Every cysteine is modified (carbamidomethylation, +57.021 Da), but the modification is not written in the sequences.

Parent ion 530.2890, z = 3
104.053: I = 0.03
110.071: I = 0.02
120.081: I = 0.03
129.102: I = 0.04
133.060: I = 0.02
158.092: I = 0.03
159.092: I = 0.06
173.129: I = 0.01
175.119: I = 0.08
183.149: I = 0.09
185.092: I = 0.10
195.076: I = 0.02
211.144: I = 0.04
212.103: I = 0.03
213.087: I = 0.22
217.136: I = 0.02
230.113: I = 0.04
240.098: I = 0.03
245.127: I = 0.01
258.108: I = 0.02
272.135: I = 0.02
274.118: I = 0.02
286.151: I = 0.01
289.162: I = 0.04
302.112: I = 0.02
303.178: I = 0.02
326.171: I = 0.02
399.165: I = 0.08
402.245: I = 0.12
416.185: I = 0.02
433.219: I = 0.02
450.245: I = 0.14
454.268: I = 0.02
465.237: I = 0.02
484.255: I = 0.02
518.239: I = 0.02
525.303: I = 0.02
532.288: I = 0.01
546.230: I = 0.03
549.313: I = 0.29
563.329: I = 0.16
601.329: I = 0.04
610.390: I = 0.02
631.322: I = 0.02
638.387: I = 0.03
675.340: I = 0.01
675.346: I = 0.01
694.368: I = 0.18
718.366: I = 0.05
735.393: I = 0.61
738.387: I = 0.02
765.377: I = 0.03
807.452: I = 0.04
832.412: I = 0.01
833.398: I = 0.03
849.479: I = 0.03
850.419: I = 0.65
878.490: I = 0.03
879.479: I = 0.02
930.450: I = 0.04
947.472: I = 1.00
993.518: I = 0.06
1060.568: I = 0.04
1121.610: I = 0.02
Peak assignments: 104.05 immonium M; 120.08 immonium F; 158.09 y1-NH3+; 175.12 y1+; 230.11 a2+; 240.10 b2-H2O+; 258.11 b2+; 286.15 y2-NH3+; 303.18 y2+; 433.22 y3-NH3+; 450.25 y3+; 563.33 y4+; 694.37 y5+; 765.38 b7-NH3+; 807.45 y6+; 878.49 y7+; 993.52 y8+; 1121.61 y9+
Putative IDs: {"QEPIKDALMLFQR": "99%"}
Elemental formula: C71H117N19O20S; Theoretical neutral mass: 1587.8443 Da; Error: +0.5 ppm; Intensity explained: 19%; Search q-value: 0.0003; Measured neutral mass: 1587.845 Da

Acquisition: Proteins were cut into peptides with trypsin. Spectra from Orbitrap Fusion Lumos.